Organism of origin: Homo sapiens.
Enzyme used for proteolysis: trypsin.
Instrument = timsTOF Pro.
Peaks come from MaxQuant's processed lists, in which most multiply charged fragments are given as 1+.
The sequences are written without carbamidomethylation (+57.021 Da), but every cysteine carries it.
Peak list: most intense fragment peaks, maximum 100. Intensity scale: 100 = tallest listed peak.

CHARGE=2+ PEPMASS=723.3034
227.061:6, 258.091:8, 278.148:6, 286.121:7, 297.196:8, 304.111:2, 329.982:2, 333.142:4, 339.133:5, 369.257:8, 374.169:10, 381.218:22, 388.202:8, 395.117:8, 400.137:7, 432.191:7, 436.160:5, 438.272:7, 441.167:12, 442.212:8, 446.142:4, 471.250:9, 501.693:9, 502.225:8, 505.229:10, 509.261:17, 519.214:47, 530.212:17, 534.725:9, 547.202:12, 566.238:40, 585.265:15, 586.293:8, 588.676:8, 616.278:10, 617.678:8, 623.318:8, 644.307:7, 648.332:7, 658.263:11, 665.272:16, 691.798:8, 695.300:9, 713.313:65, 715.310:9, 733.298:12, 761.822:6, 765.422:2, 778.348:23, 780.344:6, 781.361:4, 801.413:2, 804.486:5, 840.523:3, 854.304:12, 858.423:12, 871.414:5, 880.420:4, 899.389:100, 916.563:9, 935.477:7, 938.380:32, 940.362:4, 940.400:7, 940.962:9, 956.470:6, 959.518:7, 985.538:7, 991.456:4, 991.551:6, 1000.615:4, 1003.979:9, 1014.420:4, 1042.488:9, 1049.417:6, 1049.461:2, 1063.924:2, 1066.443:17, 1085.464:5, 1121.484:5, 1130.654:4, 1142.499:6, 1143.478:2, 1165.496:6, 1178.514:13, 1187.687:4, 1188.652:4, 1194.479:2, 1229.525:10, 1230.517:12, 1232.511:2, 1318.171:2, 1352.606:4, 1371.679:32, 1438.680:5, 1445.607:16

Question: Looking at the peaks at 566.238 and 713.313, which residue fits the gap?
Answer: The peaks are 147.075 apart, matching phenylalanine (F) with residue mass 147.068.

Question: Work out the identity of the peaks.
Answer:
y2: 278.148
y4: 566.238
y5: 713.313
y6: 899.389
y7: 1085.464
y8: 1142.499
y9: 1229.525
b3: 304.111
b6: 733.298
y3-H2O: 388.202
y7-NH3 2+: 534.725

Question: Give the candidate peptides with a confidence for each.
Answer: SESGWWFCQMK
Confidence: 99%

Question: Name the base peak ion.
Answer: Ion: y6. m/z: 899.389. Corresponds to the last 6 residues (WFCQMK), charge 1+.